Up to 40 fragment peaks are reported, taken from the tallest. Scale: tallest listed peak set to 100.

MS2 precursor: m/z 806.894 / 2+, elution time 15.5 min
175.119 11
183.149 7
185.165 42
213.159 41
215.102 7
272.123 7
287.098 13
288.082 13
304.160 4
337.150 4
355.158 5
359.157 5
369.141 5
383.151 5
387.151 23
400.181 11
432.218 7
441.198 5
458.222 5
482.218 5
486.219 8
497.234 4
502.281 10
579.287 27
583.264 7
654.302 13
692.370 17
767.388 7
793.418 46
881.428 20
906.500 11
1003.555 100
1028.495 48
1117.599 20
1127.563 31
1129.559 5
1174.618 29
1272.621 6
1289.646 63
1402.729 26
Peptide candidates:
1. VDGDVVFNLATC[Carbamidomethyl]FR | 0.99
PTMs: carbamidomethylation on C12; Formula: C71H109N19O22S; Monoisotopic mass: 1611.7715 Da; Share of listed intensity explained: 30%; Bond coverage: 11 of 13; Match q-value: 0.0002; Stretches of unproven order: V1-D2, C12-F13
What each peak is: 175.12 is y1, 215.10 is b2, 272.12 is b3, 288.08 is internal-DGD, 359.16 is a4, 369.14 is b4-H2O, 387.15 is b4, 458.22 is a5, 482.22 is y3, 486.22 is b5, 583.26 is y4, 654.30 is y5, 767.39 is y6, 881.43 is y7, 1028.50 is y8, 1127.56 is y9

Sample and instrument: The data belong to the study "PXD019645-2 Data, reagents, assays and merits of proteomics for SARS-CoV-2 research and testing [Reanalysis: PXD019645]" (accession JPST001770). Digestion: trypsin. Spectrometer: Orbitrap Fusion Lumos.